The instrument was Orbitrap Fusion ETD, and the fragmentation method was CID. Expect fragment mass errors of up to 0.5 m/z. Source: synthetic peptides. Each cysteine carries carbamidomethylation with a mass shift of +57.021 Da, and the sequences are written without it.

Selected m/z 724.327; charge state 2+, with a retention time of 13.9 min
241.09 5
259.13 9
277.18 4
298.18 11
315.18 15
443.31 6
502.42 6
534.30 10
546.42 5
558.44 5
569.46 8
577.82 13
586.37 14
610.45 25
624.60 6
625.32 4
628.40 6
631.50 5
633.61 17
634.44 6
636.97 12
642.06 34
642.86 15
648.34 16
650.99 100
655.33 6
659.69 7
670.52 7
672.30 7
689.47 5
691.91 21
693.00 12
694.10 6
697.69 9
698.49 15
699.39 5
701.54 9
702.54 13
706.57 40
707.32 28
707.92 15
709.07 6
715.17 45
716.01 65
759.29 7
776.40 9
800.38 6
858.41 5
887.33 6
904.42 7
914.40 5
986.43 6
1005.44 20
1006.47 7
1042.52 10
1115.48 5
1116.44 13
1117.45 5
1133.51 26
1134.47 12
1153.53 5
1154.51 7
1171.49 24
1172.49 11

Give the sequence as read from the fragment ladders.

From precursor m/z 724.327 and charge 2+, the neutral mass comes to 1446.639 Da.

y ladder as read from the C-terminus, with water plus a proton (19.018) as the base:
y2 277.18: +258.16 = a gap consistent with E + E
y4 534.30: +257.12 = perhaps A + W, or C(+57.02) + P, or E + K/Q, or R + T (order unknown)
y5 648.34: +114.04 = N
y6 776.40: +128.06 = K/Q
y7 904.42: +128.02 = K/Q
y8 1005.44: +101.02 = T
y9 1133.51: +128.07 = K/Q
Last y ion to MH+: 314.14 = perhaps K/Q + W (order unknown)

b ladder, starting at 1.007 for a proton, read from the N-terminus:
b2 315.18: +314.17 = perhaps K/Q + W (order unknown)
b3 443.31: +128.13 = K/Q
b5 672.30: +228.99 = perhaps D + N, or K/Q + T (order unknown)
b6 800.38: +128.08 = K/Q
b7 914.40: +114.02 = N
b8 1042.52: +128.12 = K/Q
b9 1171.49: +128.97 = E
Between the last b ion and the whole peptide (MH+ - H2O): 258.15 = a gap consistent with E + E

So far the sequence reads [314.17 Da](K/Q)T(K/Q)(K/Q)N(K/Q)E[258.16 Da], with masses in place of the unread parts.

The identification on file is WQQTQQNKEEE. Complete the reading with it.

314.17 Da is WQ, whose residues add up to 314.138.
258.16 Da is EE, whose residues add up to 258.085.
The whole peptide comes to 1446.638 Da, against 1446.639 measured.

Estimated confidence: 0.99
Explained peaks: 259.13 y2-H2O, 277.18 y2, 298.18 b2-NH3, 315.18 b2, 443.31 b3, 534.30 y4, 586.37 b9++, 648.34 y5, 650.99 b10++, 655.33 b5-NH3, 672.30 b5, 715.17 prec-H2O++, 759.29 y6-NH3, 776.40 y6, 800.38 b6, 887.33 y7-NH3, 904.42 y7, 914.40 b7, 1005.44 y8, 1006.47 y8 iso1, 1042.52 b8, 1115.48 y9-H2O, 1116.44 y9-NH3, 1117.45 y9-NH3 iso1, 1133.51 y9, 1134.47 y9 iso1, 1153.53 b9-H2O, 1154.51 b9-NH3, 1171.49 b9, 1172.49 b9 iso1